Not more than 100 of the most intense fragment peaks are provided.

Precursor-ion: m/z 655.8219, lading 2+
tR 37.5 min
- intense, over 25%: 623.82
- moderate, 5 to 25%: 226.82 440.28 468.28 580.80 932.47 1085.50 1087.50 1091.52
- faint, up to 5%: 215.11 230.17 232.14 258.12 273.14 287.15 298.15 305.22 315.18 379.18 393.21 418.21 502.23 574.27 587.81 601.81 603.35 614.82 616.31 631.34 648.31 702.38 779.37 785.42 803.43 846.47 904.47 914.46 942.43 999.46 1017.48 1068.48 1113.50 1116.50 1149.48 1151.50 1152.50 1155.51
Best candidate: [TMTpro]-YYATEM[Oxidation]GR
Est. probability: 99%
Modified residues: a TMTpro tag on the N-terminus and oxidation on M6
Monoisotopic mass: 1309.6297 Da
Precursor error: -0.4 ppm
Share of listed intensity explained: 58%
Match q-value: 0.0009
Protein match: Acyl-coenzyme A dehydrogenase (Bd2174, Q6ML47)
Location: 462-469
Species: Bdellovibrio bacteriovorus
Neutral mass: 1309.629 Da
Stretches of unproven order: G7-R8
Ion assignments:
y2-NH3	215.11
y2	232.14
tag ion	305.22
y3-CH4SO	315.18
y3	379.18
a1	440.28
b1	468.28
a2	603.35
y6-CH4SO	616.31
parent-CH4SO++	623.82
b2	631.34
b3	702.38
y7-CH4SO	779.37
b4-H2O	785.42
b4	803.43
a5	904.47
b5-H2O	914.46
b5	932.47

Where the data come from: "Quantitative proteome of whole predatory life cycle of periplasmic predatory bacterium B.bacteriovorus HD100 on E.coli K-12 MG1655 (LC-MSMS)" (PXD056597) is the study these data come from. This one is from Bdellovibrio bacteriovorus HD100. The proteins had been digested by trypsin. The instrument was Orbitrap Fusion Lumos.